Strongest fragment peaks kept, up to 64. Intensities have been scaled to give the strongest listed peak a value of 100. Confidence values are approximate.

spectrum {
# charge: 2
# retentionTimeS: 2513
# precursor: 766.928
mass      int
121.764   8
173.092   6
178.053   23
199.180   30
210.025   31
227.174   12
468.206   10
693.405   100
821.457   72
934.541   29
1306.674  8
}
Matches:
1. LIEDQLGAPPGPGLR, highly likely
Modified residues: none | Backbone bonds with an ion: 4 of 14 | Neutral mass: 1531.841 Da
Explained peaks:
- a_2, 199.180
- b_2, 227.174
- y_7, 693.405
- y_9, 821.457
- y_10, 934.541
- y_13, 1306.674

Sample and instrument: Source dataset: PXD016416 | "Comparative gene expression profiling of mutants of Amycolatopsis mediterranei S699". Sample: Amycolatopsis mediterranei S699. Recorded for this sample: material: cells. Digestion was done with trypsin. Instrument for these spectra: Q Exactive.